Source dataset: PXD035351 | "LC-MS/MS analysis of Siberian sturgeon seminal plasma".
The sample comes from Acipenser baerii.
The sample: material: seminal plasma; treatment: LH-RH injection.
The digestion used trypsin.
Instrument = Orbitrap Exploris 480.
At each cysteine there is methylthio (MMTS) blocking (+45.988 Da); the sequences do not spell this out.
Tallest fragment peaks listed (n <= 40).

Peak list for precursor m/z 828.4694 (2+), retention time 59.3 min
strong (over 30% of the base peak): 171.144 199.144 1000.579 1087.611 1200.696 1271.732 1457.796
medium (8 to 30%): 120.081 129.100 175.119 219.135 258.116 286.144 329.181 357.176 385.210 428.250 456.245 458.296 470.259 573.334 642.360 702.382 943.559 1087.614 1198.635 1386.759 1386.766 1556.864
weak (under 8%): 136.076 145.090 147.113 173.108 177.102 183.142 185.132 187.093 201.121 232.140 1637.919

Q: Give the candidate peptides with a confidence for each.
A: VVADALSGLKEDLLGR
Probability correct: 0.99

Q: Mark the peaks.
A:
ion	m/z
y(10)	1087.61
y(14)	1457.80
y(9)	1000.58
y(12)	1271.73
y(11)	1200.70
b(2)	199.14
a(5)	428.25
y(15)	1556.86
y(1)	175.12
y(6)	702.38
y(13)	1386.76
int(VADA)	357.18
int(ALSG)	329.18
y(8)	943.56
b(5)	456.25
b(4)	385.21
y(5)	573.33
b(12)	1198.64
y(2)	232.14
int(LS)	201.12

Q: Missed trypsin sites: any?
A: 1 altogether: after K10.

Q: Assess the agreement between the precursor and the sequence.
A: Referenced to the computed m/z of 828.4700, the error is -0.7 ppm.

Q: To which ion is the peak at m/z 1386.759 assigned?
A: The ion at m/z 1386.759 is y(13), corresponding to the last 13 residues (DALSGLKEDLLGR), charge 1+.